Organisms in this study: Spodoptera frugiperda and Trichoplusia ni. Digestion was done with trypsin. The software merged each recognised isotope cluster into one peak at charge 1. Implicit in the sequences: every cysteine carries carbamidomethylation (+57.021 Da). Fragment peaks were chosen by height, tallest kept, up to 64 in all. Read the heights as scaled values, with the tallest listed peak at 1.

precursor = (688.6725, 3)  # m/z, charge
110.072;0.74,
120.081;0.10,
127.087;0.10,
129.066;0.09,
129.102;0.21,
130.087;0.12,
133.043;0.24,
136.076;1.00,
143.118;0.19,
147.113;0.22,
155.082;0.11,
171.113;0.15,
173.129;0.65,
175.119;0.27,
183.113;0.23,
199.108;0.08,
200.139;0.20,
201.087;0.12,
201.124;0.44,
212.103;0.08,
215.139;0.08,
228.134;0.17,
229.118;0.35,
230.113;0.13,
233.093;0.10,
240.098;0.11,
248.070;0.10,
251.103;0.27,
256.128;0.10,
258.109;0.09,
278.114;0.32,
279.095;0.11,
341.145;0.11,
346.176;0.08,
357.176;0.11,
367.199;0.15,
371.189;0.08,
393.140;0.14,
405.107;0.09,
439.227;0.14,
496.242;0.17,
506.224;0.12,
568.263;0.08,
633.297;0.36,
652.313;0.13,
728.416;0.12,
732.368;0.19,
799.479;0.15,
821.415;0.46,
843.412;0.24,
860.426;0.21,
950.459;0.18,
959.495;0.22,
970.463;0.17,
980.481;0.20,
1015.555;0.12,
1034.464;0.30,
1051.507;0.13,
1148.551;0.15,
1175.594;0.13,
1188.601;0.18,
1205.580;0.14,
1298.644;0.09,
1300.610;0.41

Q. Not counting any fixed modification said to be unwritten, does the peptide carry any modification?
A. None.

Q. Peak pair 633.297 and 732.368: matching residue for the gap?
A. Gap: 99.071 | Match: valine (V) | Residue mass: 99.068

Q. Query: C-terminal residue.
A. Residue: lysine (K).

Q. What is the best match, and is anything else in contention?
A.
1. IDYNIEQTQVQVHEGYK, 0.99

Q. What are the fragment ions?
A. H immonium 110.072, y1-H2O 129.102, y1-NH3 130.087, Y immonium 136.076, y1 147.113, a2 201.124, b2 229.118, internal NIE 357.176, y3 367.199, internal IEQ 371.189, internal DYN 393.140, y4 496.242, b4 506.224, y5 633.297, y6 732.368, y7 860.426, y8 959.495, y10 1188.601, y11-H2O 1298.644

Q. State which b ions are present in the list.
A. b2 and b4.

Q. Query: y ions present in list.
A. y1, y3, y4, y5, y6, y7, y8 and y10.

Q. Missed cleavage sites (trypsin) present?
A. Zero missed sites.